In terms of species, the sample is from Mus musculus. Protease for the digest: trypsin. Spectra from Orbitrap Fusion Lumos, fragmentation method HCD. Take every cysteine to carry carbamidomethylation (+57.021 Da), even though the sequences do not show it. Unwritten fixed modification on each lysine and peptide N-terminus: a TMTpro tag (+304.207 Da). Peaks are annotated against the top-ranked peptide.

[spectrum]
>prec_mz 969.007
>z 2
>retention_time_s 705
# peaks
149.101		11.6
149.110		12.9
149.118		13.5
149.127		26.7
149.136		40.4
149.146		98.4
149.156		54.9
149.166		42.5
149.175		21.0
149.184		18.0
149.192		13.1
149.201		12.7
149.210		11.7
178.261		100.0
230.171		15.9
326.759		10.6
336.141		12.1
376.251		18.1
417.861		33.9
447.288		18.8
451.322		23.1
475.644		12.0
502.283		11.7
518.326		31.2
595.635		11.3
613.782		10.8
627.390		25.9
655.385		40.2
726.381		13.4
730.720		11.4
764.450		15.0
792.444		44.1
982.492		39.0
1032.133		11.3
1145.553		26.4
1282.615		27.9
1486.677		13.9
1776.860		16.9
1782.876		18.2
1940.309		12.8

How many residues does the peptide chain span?
Length: 12 residues.

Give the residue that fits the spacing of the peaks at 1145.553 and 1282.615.
Peak-to-peak difference 137.062; matches histidine (H), residue mass 137.059.

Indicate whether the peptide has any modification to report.
Negative.

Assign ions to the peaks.
451.322 [y1 +K], 726.381 [y3 +CD], 982.492 [y6 +GAQ], 1145.553 [y7 +Y], 1282.615 [y8 +H], 376.251 [b1 +A], 447.288 [b2 +A], 518.326 [b3 +A], 655.385 [b4 +H], 792.444 [b5 +H], 1486.677 [b11], 627.390 [a4], 764.450 [a5]

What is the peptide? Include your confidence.
AAAHHYGAQCDK [0.99]

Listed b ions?
b1, b2, b3, b4, b5 and b11.

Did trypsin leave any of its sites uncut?
None were missed.

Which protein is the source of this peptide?
NADH dehydrogenase [ubiquinone] 1 alpha subcomplex subunit 8 (Ndufa8, Q9DCJ5), residues 27 to 38.

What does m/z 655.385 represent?
The identity of the m/z 655.385 peak is b4: the first 4 residues (AAAH), charge 1+.